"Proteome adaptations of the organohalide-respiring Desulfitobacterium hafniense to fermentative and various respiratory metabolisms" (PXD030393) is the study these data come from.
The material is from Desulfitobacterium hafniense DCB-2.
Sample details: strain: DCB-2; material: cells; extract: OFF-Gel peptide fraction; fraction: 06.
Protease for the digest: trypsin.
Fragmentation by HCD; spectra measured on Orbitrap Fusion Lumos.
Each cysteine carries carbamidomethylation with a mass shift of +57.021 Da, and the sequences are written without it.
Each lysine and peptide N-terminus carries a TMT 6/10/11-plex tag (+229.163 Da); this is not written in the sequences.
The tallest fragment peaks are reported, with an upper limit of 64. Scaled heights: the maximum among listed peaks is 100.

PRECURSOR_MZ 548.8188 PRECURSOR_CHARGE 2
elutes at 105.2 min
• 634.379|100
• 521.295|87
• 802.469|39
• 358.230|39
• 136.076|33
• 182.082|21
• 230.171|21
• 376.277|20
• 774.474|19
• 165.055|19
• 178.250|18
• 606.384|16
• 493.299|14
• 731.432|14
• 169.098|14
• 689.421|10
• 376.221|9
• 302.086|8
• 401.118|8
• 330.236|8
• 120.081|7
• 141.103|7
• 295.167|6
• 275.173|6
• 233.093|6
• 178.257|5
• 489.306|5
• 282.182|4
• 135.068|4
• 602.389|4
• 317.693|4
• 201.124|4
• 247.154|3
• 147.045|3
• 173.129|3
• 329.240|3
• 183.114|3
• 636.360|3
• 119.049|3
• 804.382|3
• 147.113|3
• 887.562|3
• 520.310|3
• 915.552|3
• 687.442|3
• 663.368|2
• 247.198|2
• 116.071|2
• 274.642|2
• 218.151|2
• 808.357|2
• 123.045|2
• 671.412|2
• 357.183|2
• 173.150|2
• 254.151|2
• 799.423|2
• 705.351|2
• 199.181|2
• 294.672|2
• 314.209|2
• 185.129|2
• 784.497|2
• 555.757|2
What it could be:
- QYLPALY (98%)
Modified residues: only the fixed ones; Precursor mass error: +5.7 ppm; Cleavages seen: 6 of 6; Source protein: DEAD/DEAH box helicase domain protein (Dhaf_3073, B8G035); Species: Desulfitobacterium hafniense; Termini: one end was not made by the enzyme
Peak assignments: y(1) 182.08; y(2) 295.17; b(1) 358.23; b(2) 521.30; b(3) 634.38; b(4) 731.43; b(5) 802.47; b(6) 915.55; a(1) 330.24; a(2) 493.30; a(3) 606.38; a(5) 774.47; a(6) 887.56; internal PA-CO 141.10; internal PA 169.10; internal AL 185.13; internal LPA 282.18; imm Y 136.08; intact tag 230.17